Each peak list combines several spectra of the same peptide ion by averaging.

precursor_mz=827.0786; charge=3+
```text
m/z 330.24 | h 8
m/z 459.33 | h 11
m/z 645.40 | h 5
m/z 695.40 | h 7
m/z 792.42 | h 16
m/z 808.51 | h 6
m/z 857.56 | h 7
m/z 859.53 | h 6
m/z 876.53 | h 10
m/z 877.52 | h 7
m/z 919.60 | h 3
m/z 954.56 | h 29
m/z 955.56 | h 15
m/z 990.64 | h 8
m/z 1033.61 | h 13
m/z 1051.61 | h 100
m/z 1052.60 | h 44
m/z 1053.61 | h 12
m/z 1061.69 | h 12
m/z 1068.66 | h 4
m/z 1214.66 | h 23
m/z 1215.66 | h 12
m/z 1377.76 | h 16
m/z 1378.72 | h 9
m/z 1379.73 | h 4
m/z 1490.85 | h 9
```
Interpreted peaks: 857.56 [y7], 954.56 [y8 +P], 1051.61 [y9 +P], 1214.66 [y10 +Y], 1377.76 [y11 +Y], 1490.85 [y12 +L], 330.24 [b3 +MVV], 459.33 [b4 +E], 876.53 [b8], 1033.61 [y9-H2O], 877.52 [b8 13C], 955.56 [y8 13C], 1052.60 [y9 13C], 1215.66 [y10 13C], 1378.72 [y11 13C]
Proposed peptide: MVVEVFGNILYYPPDDTHELK
Match probability: 99%
Other contenders: none found
Mods: none; Theoretical neutral mass: 2478.2141 Da; Share of listed intensity explained: 79%

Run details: The sample derives from Zea mays. Fragmentation method: HCD. Fragment m/z values are accurate only to about 0.5.